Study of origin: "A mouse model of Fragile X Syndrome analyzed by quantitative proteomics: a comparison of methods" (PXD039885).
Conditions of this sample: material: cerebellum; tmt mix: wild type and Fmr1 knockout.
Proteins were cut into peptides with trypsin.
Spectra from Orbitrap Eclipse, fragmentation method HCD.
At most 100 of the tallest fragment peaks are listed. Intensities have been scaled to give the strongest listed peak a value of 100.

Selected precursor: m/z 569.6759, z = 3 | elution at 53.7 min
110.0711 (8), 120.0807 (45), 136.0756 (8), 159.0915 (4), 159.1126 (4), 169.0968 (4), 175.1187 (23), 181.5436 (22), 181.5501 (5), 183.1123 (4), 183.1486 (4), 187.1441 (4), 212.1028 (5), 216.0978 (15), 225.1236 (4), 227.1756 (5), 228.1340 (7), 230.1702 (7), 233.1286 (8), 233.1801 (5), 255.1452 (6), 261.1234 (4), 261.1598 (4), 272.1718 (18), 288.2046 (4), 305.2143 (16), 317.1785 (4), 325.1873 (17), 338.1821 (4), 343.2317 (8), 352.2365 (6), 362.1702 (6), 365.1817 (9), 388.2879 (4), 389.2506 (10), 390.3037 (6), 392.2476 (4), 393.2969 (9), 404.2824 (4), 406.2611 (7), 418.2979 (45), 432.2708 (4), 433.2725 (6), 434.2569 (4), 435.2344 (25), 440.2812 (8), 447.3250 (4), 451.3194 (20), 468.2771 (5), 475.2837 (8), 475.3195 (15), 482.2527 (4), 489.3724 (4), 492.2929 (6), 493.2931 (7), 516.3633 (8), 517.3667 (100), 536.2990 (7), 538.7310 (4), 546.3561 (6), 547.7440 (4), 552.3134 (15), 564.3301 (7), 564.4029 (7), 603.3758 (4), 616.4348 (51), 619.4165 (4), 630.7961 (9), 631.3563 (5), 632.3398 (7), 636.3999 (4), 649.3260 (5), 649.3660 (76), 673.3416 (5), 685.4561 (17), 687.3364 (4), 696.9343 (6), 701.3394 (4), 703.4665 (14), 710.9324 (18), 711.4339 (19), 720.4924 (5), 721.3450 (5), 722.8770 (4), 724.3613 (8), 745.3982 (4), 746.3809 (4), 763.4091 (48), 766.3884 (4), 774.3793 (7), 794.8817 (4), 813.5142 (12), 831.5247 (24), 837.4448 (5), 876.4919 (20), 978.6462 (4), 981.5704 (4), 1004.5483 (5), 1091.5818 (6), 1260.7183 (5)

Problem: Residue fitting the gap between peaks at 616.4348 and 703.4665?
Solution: Taking the difference yields 87.0317, in agreement with serine (S), residue mass 87.0320.

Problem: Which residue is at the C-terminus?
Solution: Arginine, symbol R.

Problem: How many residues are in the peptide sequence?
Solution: 12 residues in total.

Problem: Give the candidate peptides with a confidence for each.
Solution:
#1 [TMTpro]-LVVSQLNPYTLR (0.99)

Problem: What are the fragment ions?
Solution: 136.08 (Y immonium); 175.12 (y1); 212.10 (internal-NP); 216.10 (internal-SQ); 228.13 (internal-LN); 233.13 (internal-PY-CO); 261.12 (internal-PY); 288.20 (y2); 305.21 (whole tag); 325.19 (y5++); 362.17 (internal-PYT); 389.25 (y3); 390.30 (a1); 418.30 (b1); 489.37 (a2); 517.37 (b2); 552.31 (y4); 616.43 (b3); 631.36 (y5-H2O); 632.34 (y5-NH3); 649.37 (y5); 685.46 (b4-H2O); 703.47 (b4); 745.40 (y6-H2O); 746.38 (y6-NH3); 763.41 (y6); 813.51 (b5-H2O); 831.52 (b5); 876.49 (y7); 1004.55 (y8); 1091.58 (y9)

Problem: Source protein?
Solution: Adhesion G protein-coupled receptor L1 (Adgrl1, Q80TR1), residues 285 to 296.

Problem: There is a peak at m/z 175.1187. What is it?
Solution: m/z: 175.1187 | Ion: y1 | Description: the last residue (R), charge 1+

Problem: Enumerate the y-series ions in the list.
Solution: y1, y2, y3, y4, y5, y6, y7, y8 and y9.